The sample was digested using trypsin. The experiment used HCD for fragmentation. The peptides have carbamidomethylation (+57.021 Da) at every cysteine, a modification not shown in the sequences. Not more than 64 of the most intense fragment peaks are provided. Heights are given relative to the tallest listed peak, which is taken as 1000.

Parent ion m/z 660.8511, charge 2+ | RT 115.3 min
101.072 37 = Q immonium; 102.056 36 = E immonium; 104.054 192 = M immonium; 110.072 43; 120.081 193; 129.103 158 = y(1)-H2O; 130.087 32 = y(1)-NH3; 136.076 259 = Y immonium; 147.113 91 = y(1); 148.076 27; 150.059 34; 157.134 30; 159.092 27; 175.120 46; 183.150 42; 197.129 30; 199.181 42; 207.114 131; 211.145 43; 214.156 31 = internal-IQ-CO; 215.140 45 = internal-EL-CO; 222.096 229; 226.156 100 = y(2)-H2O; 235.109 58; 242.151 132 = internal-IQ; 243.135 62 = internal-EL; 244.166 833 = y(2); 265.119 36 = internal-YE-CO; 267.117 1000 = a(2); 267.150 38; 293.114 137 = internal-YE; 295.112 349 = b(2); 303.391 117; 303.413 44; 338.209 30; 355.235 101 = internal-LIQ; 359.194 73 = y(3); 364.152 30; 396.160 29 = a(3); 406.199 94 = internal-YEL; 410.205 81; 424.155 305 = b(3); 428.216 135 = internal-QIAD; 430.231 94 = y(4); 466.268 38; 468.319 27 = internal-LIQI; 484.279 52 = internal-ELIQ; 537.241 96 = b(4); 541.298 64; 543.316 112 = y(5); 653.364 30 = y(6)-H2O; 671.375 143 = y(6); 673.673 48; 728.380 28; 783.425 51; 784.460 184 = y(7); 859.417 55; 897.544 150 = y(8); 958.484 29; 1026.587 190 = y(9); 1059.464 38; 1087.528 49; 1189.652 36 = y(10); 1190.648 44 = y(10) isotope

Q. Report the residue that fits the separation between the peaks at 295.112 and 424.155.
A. A gap of 129.043 fits glutamate (E), residue mass 129.043.

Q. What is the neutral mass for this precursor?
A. A neutral mass of 1319.688 Da follows from (m/z − 1.00728) × 2.

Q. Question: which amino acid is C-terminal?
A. The residue is lysine (K).

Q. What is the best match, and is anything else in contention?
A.
1) MYELIQIADPK - very high